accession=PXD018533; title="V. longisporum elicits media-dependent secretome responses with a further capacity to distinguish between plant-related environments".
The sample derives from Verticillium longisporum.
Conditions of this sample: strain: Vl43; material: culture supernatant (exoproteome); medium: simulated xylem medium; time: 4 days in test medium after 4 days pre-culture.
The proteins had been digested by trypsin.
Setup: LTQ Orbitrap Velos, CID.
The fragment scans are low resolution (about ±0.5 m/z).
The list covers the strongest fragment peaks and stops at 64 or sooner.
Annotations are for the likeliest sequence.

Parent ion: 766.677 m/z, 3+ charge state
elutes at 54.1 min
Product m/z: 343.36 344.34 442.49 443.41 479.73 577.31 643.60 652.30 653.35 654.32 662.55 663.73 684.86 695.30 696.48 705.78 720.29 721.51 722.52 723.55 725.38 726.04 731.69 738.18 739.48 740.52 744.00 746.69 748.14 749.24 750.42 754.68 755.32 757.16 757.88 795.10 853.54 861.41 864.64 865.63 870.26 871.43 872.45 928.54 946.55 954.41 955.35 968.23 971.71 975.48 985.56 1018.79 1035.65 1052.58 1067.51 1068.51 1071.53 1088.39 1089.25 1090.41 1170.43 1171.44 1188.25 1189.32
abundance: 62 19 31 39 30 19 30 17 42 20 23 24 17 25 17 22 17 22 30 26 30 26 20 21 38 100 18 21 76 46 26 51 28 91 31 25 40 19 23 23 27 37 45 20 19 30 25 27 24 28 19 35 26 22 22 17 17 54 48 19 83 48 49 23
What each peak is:
577.31,y5+
740.52,y6+
853.54,y7+
861.41,b14++
954.41,y8+
1018.79,b17++
1035.65,y17++
1067.51,y9+ or b18-H2O++
Best match: DIC[Carbamidomethyl]YGYNEDTLTIYDVTDK
P(correct): 0.55
Not ruled out: DIC[Carbamidomethyl]YAYNEDSLTIYDVTDK (prob. 0.35)
Another sequence also explains some of the peaks.
Measured neutral mass: 2297.009 Da